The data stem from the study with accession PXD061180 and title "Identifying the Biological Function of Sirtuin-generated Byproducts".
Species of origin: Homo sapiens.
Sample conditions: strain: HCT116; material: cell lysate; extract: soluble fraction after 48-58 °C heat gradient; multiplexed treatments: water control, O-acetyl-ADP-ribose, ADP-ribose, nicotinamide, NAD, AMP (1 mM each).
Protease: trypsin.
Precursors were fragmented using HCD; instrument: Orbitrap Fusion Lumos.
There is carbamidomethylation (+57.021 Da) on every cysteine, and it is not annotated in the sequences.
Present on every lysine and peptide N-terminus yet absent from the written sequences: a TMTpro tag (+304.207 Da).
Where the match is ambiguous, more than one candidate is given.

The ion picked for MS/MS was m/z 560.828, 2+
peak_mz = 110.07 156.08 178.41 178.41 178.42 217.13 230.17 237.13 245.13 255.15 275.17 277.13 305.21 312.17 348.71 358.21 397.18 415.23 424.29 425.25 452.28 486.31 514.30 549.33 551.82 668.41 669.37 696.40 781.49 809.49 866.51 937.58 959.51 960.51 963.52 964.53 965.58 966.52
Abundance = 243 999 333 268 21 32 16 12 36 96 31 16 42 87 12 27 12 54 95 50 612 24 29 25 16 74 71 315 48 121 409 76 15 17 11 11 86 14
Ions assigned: 156.08 y1, 452.28 b1, 866.51 b5, 696.40 b3, 110.07 immonium H, 809.49 b4, 255.15 y2, 424.29 a1, 312.17 y3, 965.58 b6, 937.58 a6, 668.41 a3, 669.37 y6, 415.23 int PFLG, 425.25 y4, 781.49 a4, 305.21 intact tag, 245.13 int PF, 217.13 int PF-CO, 514.30 int PFLGV, 358.21 int PFL, 549.33 b2, 551.82 precursor-H2O 2+, 237.13 y2-H2O
Peptide: FPFLGVH
Certainty: 0.99
Mods: only the fixed ones
Elemental formula: C50[13C]7H82N10[15N]2O11
Theoretical neutral mass: 1119.6402 Da
Share of listed intensity explained: 82%
Backbone bonds with an ion: 6 of 6
Protein match: L-2-hydroxyglutarate dehydrogenase, mitochondrial (L2HGDH, Q9H9P8)
Location: 308-314
Protein's organism: Homo sapiens
Specificity: one end was not made by the enzyme